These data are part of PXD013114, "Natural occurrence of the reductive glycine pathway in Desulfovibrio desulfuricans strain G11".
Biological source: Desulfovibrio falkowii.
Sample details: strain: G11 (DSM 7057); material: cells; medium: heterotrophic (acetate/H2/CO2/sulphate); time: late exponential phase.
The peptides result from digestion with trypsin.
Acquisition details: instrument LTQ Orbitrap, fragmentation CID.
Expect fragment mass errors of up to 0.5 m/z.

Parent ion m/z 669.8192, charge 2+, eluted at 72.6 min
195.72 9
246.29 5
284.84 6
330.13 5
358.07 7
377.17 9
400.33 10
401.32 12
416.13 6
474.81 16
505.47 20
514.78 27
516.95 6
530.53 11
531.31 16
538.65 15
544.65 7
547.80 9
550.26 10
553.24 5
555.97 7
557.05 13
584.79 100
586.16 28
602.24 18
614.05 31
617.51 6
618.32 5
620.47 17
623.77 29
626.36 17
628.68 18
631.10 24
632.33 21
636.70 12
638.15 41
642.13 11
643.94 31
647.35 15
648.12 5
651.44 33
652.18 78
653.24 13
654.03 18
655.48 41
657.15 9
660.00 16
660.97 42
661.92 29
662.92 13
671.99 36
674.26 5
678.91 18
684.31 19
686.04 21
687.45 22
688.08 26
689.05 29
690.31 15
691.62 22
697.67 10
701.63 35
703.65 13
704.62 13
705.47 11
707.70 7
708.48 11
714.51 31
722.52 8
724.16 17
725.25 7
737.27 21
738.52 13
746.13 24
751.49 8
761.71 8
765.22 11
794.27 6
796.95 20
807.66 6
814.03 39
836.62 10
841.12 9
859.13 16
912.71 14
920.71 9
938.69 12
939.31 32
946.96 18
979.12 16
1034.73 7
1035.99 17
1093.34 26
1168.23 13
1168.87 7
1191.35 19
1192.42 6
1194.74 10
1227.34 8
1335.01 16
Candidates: {"GINDC[Propionamide]YADLGVK": "99%"}
Modified residues: propionamide on C5 | Formula: C57H91N15O20S | Mass error: -3.5 ppm
Fragment annotation: y2 at 246.29 | b4 at 400.33 | y4 at 416.13 | y5 at 531.31 | y10++ at 584.79 | y6 at 602.24 | precursor-H2O++ at 660.97 | b6 at 737.27 | y7 at 765.22 | y8 at 939.31 | b10 at 1093.34